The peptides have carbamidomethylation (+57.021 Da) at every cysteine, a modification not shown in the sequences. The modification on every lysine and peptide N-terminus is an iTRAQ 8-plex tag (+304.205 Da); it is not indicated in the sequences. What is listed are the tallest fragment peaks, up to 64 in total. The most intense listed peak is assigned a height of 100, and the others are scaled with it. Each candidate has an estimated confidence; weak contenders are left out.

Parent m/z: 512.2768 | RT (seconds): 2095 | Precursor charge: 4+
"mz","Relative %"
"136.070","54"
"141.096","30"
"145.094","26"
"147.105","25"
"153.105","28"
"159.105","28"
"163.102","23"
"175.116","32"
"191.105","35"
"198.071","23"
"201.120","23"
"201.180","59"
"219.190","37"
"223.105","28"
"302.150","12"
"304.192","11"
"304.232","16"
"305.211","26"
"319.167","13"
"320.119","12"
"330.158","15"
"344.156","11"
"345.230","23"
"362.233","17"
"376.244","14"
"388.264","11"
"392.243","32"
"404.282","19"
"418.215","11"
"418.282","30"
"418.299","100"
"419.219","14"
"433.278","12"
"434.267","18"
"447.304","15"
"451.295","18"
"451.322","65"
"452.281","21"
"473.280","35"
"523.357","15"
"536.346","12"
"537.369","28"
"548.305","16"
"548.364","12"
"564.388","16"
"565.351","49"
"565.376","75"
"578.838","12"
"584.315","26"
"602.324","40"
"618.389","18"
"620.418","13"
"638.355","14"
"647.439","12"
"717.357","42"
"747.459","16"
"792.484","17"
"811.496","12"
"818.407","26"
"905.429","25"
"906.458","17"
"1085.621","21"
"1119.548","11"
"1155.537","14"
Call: LFIGGVSYSTDEQGLR, very strong, 99%
Monoisotopic mass: 2045.0736 Da
Precursor error: +2.2 ppm
Explained intensity: 30%
Observed mass: 2045.078 Da
Residues the ladder does not order: I3-G5, S7-Y8, G14-L15
Identified fragments:
175.12 y1
345.23 y3
418.30 b1
473.28 y4
537.37 a2
565.38 b2
584.32 y5-H2O
602.32 y5
717.36 y6
792.48 b5
818.41 y7
905.43 y8
1155.54 y10

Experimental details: organism=Arachis hypogaea. Recorded for this sample: run type: fraction series; material: shell; extract: high-pH reversed-phase peptide fraction; itraq channels: mixed treatment conditions. Protease used: trypsin. These spectra were measured on TripleTOF 5600.